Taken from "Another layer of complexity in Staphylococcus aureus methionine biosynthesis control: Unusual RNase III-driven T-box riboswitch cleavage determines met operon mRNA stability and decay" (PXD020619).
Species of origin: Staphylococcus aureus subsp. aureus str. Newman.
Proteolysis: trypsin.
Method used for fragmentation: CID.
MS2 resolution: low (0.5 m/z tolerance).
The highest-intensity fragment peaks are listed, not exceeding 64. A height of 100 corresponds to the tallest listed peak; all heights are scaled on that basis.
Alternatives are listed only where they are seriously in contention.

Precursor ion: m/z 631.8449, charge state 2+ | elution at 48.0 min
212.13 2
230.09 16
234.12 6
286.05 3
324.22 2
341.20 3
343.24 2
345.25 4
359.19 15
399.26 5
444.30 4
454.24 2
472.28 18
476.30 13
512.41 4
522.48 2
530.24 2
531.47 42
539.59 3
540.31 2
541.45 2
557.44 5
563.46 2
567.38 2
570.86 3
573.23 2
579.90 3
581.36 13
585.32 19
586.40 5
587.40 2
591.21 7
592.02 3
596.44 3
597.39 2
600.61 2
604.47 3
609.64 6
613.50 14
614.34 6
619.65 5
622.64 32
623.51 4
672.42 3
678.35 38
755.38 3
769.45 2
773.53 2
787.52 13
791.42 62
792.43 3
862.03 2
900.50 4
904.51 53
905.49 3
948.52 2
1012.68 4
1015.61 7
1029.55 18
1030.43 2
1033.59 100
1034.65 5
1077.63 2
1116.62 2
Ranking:
#1 TKEIISDIESK (almost certain, 99%)
PTMs: none | Elemental formula: C54H95N13O21 | Calculated mass: 1261.6765 Da | Backbone bonds with an ion: 10 of 10 | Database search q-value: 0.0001 | Source protein: Uncharacterized protein (NWMN_1861, A0A0H3K9B0) | Protein's organism: Staphylococcus aureus
Matched peaks: y(2) 234.12, y(4) 476.30, y(5) 591.21, y(6) 678.35, y(7) 791.42, y(8) 904.51, y(9) 1033.59, y(10)^2 581.36, b(2) 230.09, b(3) 359.19, b(4) 472.28, b(5) 585.32, b(6) 672.42, b(7) 787.52, b(8) 900.50, b(9) 1029.55, b(10) 1116.62, y(3)-H2O 345.25, y(9)-H2O 1015.61, b(2)-H2O 212.13, b(3)-H2O 341.20, b(4)-H2O 454.24, b(5)-H2O 567.38, b(7)-H2O 769.45, a(4) 444.30, precursor-H2O^2 622.64, b(5) M+1 586.40, y(5) M+1 592.02, y(7) M+1 792.43, y(8) M+1 905.49, b(9) M+1 1030.43, y(9) M+1 1034.65